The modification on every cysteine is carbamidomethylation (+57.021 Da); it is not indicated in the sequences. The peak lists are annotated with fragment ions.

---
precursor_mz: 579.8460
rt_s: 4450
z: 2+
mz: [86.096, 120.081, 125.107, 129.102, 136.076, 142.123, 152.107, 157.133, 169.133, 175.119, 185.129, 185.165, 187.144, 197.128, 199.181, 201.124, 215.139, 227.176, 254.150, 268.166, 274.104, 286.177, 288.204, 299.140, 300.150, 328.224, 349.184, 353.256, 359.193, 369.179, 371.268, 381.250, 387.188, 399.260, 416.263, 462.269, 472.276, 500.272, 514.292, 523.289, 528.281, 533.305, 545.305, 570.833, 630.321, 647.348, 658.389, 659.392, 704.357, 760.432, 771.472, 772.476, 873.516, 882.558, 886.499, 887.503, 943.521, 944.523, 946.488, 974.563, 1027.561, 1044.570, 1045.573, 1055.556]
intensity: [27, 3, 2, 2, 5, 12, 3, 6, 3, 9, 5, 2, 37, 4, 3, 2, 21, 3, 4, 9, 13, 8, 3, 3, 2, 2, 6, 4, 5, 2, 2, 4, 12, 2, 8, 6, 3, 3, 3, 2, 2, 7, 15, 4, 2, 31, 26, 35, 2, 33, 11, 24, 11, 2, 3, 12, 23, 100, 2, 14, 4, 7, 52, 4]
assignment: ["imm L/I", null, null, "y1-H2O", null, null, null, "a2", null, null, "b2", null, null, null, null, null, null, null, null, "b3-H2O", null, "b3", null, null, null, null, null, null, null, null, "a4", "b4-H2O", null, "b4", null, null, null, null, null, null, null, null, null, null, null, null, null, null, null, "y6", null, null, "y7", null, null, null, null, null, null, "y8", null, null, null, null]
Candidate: ALTLERSQIK (prob. 90%)
Modifications: none; Theoretical neutral mass: 1157.6768 Da; Precursor mass error: +0.5 ppm; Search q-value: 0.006; Neutral mass: 1157.677 Da; Residues whose order the peaks leave open: A1-L2, E5-K10
Probably co-isolated: ITGDILEQLR (2+), giving 175.119 y1 | 215.139 b2 | 288.204 y2 | 387.188 b4 | 416.263 y3 | 500.272 b5 | 545.305 y4 | 658.389 y5 | 771.472 y6 | 886.499 y7 | 943.521 y8 | 1044.570 y9

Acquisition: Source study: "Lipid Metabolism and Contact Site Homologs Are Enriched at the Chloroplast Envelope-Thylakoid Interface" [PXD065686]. In terms of species, the sample is from Lathyrus oleraceus. Protease for the digest: trypsin. Instrument = Orbitrap Eclipse.